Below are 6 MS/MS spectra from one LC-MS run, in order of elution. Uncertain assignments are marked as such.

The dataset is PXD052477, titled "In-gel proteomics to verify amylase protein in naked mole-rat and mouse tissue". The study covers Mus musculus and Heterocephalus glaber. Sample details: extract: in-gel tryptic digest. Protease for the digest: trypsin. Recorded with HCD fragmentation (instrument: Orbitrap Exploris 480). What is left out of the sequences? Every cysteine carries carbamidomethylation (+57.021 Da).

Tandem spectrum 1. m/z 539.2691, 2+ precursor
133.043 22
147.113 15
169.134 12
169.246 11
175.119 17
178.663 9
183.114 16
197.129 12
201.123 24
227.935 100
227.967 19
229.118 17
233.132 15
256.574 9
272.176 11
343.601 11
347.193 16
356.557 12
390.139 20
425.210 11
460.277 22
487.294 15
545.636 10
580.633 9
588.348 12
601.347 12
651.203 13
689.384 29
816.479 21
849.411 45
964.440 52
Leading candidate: LDCTQLAEK [fairly confident]
Annotation: imm(C(cam)) (133.043) | y1 (147.113) | a2 (201.123) | b2 (229.118) | y3 (347.193) | y7++ (425.210) | y4 (460.277) | y6 (689.384) | y7 (849.411) | y8 (964.440)

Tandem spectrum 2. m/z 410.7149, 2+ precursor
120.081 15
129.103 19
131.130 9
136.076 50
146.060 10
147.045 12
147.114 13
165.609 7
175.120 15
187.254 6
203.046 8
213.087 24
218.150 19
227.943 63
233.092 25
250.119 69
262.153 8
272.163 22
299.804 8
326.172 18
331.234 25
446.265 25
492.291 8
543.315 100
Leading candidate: NYPDLAK [fairly confident]
Annotation: y1-H2O (129.103) | imm(Y) (136.076) | y1 (147.114) | int PD (213.087) | y2 (218.150) | a2 (250.119) | y5++ (272.163) | int PDL (326.172) | y3 (331.234) | y4 (446.265) | y5 (543.315)

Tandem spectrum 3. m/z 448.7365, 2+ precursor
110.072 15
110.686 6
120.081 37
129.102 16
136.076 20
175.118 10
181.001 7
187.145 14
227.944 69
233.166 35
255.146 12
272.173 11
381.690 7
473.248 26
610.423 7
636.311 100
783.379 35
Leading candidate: LFYSNPR [fairly confident]
Annotation: imm(F) (120.081) | imm(Y) (136.076) | y1 (175.118) | a2 (233.166) | y2-NH3 (255.146) | y2 (272.173) | y4 (473.248) | y5 (636.311) | y6 (783.379)

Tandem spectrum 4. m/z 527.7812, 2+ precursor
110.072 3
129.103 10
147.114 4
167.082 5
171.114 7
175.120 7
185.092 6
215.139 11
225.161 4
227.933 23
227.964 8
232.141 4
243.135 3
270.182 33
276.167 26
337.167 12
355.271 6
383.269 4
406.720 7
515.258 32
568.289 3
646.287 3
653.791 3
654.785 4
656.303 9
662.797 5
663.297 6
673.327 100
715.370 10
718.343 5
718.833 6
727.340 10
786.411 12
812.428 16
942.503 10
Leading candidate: ELPSIPENR [leaning]
Annotation: y1 (175.120) | a2 (215.139) | b2 (243.135) | y7++ (406.720) | y4 (515.258) | y6 (715.370) | y7 (812.428)

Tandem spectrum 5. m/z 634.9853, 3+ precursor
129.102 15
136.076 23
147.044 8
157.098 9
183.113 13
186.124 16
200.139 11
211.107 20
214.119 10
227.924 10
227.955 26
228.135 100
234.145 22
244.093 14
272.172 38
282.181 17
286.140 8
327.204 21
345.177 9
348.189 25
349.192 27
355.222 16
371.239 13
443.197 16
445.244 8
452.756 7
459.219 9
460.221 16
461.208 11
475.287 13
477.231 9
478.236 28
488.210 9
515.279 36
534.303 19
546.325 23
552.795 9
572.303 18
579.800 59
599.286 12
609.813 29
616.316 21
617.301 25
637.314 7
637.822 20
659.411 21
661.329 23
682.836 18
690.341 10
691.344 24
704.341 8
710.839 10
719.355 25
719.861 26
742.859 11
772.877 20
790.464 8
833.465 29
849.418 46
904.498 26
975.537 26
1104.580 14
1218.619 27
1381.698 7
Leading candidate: unidentified

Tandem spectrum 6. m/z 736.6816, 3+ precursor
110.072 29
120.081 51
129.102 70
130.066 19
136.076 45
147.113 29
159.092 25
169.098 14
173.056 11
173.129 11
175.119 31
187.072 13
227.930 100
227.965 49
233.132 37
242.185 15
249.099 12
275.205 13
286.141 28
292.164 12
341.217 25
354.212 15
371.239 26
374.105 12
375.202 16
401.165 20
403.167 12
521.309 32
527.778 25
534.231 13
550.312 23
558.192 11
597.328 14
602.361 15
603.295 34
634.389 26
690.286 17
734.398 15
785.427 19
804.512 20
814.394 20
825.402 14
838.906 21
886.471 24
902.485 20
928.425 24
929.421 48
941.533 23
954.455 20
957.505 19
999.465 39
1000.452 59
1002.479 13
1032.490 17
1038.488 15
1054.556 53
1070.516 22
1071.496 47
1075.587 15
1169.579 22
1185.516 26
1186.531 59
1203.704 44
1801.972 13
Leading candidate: WTECLYSVDPATFEAYKK [fairly confident]
Annotation: imm(F) (120.081) | y1-H2O (129.102) | imm(Y) (136.076) | y1 (147.113) | imm(W) (159.092) | y2 (275.205) | int ECL (403.167) | y9++ (527.778) | b5 (690.286) | y6 (785.427) | y7 (886.471) | y8 (957.505) | y17-H2O++ (1002.479) | y9 (1054.556) | y10 (1169.579)